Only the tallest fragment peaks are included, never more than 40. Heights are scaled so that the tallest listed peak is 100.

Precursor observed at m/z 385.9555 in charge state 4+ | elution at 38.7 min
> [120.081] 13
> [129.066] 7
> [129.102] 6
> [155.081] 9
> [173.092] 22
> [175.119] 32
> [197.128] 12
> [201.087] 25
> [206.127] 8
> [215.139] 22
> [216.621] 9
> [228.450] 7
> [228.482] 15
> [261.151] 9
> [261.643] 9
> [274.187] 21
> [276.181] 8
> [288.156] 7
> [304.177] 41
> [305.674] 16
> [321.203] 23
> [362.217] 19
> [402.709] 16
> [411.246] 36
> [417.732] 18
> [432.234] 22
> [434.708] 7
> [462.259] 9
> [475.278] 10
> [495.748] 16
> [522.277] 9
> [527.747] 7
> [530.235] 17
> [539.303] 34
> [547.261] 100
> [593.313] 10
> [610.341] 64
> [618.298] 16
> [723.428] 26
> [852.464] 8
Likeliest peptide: RFQDAAELAQHVR (prob. 99%)
Formula: C66H105N23O20 | Precursor error: +1.5 ppm | Share of listed intensity explained: 78% | Bonds covered: 11 of 12 | From protein: Zinc finger protein 580 (ZNF580, Q9UK33) | Observed mass: 1539.793 Da
Peak labels: {"F immonium": 120.081, "internal AE-28": 173.092, "y1": 175.119, "internal AE": 201.087, "y3(2+)": 206.127, "b3(2+)": 216.621, "y4-17(2+)": 261.643, "y2": 274.187, "a2": 276.181, "b2": 304.177, "y5(2+)": 305.674, "y6(2+)": 362.217, "y3": 411.246, "y7-18(2+)": 417.732, "b3": 432.234, "y8(2+)": 462.259, "y4-17": 522.277, "b4-17": 530.235, "y4": 539.303, "b4": 547.261, "y5-17": 593.313, "y5": 610.341, "b5": 618.298, "y6": 723.428, "y7": 852.464}

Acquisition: The sample derives from Homo sapiens. Conditions of this sample: strain: HEK-293T; material: nuclear extract; extract: mNeonGreen-Trap immunoprecipitation. Proteolysis: trypsin. Fragment spectra were generated by HCD and measured on Orbitrap Exploris 480.